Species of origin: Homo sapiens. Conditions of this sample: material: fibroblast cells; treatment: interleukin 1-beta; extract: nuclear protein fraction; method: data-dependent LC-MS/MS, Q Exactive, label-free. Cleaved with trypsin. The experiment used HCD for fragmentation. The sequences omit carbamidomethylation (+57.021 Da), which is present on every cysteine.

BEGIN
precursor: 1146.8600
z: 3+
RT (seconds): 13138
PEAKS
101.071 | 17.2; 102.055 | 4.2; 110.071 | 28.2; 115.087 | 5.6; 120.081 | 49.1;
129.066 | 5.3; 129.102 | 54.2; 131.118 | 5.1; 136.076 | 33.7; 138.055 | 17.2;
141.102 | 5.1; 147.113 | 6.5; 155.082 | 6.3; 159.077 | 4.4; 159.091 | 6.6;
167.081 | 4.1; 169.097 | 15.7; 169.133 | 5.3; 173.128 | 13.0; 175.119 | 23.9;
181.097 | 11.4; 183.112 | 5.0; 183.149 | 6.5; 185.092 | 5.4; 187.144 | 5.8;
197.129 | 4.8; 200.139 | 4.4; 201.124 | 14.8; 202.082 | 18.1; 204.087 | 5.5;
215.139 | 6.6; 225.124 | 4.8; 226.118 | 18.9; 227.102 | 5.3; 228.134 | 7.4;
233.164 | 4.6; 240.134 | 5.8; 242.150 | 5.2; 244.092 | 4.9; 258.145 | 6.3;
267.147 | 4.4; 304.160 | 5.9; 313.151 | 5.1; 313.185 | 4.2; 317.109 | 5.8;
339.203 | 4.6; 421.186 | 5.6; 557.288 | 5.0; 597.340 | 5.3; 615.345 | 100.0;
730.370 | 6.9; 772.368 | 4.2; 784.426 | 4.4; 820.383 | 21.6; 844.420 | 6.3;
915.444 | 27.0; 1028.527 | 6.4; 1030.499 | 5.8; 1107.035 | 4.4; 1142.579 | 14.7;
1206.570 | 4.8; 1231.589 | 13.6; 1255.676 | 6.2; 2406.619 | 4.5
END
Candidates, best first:
- FFKSDFEENGSM(ox)DNVCLFLNLANDPTIER - 0.90
PTMs: oxidation on M12; Explained intensity: 36%; Bonds covered: 11 of 28; Protein: V-type proton ATPase subunit B, brain isoform (ATP6V1B2, P21281)
Explained peaks:
175.119,y1 +R
304.160,y2 +E
615.345,y5 +PTI
730.370,y6 +D
844.420,y7 +N
915.444,y8 +A
1028.527,y9 +L
1142.579,y10 +N
1255.676,y11 +L
313.151,b5++
772.368,b6 +F
597.340,y5-H2O
267.147,a2
102.055,immonium E
120.081,immonium F